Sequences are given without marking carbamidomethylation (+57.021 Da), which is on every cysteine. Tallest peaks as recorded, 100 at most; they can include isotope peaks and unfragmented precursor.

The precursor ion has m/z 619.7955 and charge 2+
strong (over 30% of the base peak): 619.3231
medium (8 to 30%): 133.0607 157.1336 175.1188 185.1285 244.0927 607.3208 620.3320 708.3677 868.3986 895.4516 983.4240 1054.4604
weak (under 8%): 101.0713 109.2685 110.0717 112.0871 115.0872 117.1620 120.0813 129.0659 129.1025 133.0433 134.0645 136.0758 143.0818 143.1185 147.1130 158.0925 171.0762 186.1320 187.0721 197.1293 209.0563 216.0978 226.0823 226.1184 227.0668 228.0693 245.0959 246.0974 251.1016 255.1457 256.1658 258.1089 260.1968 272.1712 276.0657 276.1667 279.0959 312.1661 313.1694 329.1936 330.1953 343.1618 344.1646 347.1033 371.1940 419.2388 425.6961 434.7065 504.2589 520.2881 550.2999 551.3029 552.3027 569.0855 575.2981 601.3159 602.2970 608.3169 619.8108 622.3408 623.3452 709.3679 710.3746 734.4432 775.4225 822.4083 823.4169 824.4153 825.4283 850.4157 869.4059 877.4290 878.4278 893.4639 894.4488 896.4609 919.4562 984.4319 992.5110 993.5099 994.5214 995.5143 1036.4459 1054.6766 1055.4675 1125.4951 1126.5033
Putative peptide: LAADCTSTFPR
Confidence: confident, 99%
Alternative assignments: none found
Molecular formula: C52H83N15O18S | Theoretical neutral mass: 1237.5761 Da | Mass error: +0.3 ppm | Share of listed intensity explained: 41% | Bonds covered: 10 of 10 | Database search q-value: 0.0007 | Protein match: Laminin subunit beta-3 (LAMB3, Q13751) | Protein positions: 149-159 | Protein's organism: Homo sapiens | Neutral mass: 1237.576 Da | Residues whose order the peaks leave open: none
Ion assignments:
  112.0871 immonium R-NH3
  115.0872 internal-AA-CO
  120.0813 immonium F
  133.0433 immonium C(cam)
  143.0818 internal-AA
  157.1336 a(2)
  158.0925 y(1)-NH3
  175.1188 y(1)
  185.1285 b(2)
  186.1320 b(2) 13C
  187.0721 internal-AD
  255.1457 y(2)-NH3
  256.1658 b(3)
  258.1089 internal-AAD
  272.1712 y(2)
  276.0657 internal-DC
  347.1033 internal-ADC
  371.1940 b(4)
  419.2388 y(3)
  425.6961 y(7)-H2O 2+
  434.7065 y(7) 2+
  520.2881 y(4)
  607.3208 y(5)
  708.3677 y(6)
  709.3679 y(6) 13C
  710.3746 y(6) 13C2
  868.3986 y(7)
  869.4059 y(7) 13C
  983.4240 y(8)
  984.4319 y(8) 13C
  1036.4459 y(9)-H2O
  1054.4604 y(9)
  1055.4675 y(9) 13C
  1125.4951 y(10)
  1126.5033 y(10) 13C

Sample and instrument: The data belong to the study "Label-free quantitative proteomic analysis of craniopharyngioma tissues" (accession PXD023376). The sample analysed here came from Homo sapiens. The sample: material: tumor tissue; clinical group: adamantinomatous craniopharyngioma. Protease: trypsin. Fragmentation: HCD; instrument: Q Exactive Plus.